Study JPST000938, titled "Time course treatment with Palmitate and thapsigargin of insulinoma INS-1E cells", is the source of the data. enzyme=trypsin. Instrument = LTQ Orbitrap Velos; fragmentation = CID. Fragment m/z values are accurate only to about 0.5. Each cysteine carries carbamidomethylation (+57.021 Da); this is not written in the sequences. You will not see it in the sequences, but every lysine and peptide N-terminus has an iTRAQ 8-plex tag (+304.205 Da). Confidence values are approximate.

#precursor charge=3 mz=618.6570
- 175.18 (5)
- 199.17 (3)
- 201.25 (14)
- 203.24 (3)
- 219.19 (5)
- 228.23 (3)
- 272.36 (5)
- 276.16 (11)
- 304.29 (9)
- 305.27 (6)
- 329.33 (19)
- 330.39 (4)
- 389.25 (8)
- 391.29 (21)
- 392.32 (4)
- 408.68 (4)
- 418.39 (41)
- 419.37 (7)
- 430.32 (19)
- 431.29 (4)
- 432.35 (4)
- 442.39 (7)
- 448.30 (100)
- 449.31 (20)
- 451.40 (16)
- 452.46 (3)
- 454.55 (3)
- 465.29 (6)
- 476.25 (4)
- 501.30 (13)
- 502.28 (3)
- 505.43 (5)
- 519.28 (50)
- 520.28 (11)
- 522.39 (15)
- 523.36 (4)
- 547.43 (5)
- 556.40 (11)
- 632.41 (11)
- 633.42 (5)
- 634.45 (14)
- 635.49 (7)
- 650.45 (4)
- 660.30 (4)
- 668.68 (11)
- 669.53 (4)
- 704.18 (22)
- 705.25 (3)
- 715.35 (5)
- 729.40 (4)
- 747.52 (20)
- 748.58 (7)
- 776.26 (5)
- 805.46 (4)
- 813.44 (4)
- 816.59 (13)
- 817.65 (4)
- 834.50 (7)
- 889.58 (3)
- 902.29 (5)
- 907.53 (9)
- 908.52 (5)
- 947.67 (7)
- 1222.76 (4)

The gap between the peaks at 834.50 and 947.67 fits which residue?
Peak-to-peak difference 113.17; matches leucine or isoleucine (L/I), residue mass 113.08.

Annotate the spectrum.
175.18 -> y1, 304.29 -> y2, 391.29 -> y3, 392.32 -> y3 isotope, 418.39 -> b1, 419.37 -> b1 isotope, 430.32 -> y4-H2O, 448.30 -> y4, 449.31 -> y4 isotope, 501.30 -> y5-H2O, 505.43 -> b2, 519.28 -> y5, 520.28 -> y5 isotope, 632.41 -> y6, 633.42 -> y6 isotope, 634.45 -> b3, 635.49 -> b3 isotope, 668.68 -> b9++, 704.18 -> b10++, 747.52 -> b4 or y7, 816.59 -> b5-H2O, 817.65 -> b5-H2O isotope, 834.50 -> b5, 907.53 -> y8, 908.52 -> y8 isotope, 947.67 -> b6, 1222.76 -> b8

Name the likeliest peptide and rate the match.
ISELSLCDLAGSER
Confidence in the match: near certain, 99%

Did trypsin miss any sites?
It has none.

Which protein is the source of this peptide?
Kinesin-like protein (Kif20a, A6J2V3, Rattus norvegicus), residues 400 to 413.